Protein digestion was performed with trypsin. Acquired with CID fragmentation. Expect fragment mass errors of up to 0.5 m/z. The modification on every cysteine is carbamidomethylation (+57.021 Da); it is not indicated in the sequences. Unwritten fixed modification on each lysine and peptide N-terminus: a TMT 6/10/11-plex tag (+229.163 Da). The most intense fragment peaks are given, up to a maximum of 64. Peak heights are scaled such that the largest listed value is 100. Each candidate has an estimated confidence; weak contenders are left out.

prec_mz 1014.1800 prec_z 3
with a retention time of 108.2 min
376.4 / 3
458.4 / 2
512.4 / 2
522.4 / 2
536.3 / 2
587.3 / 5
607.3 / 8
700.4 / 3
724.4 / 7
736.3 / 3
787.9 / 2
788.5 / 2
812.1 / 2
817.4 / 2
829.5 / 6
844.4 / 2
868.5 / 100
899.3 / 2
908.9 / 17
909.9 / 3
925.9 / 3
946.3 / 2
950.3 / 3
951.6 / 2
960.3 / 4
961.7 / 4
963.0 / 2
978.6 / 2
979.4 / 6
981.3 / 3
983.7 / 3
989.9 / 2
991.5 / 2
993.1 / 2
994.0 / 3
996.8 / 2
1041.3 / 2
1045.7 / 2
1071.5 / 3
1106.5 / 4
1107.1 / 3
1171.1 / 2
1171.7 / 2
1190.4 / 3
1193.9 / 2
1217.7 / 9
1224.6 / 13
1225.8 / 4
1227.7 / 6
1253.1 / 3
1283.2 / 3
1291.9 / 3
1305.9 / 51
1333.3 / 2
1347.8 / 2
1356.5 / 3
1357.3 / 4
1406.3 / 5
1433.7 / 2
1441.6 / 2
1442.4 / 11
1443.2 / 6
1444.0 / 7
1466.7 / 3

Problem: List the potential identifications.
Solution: VEELEMTEDIRLEPDLYEACK
Conf.: 0.99

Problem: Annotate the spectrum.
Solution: y1 = 376.4, y2 = 536.3, b3 = 587.3, y3 = 607.3, b4 = 700.4, y4 = 736.3, b5 = 829.5, y12++ = 868.5, b13++ = 908.9, b16++ = 1071.5, y16++ = 1106.5, y17++ = 1171.1, b18++ = 1217.7, y8 = 1224.6, y8 13C = 1225.8, y18++ = 1227.7, b19++ = 1253.1, y19-H2O++ = 1283.2, b9 = 1305.9, y10 = 1466.7

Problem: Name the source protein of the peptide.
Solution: Golgi apparatus protein 1 (Glg1, Q61543), residues 803 to 823.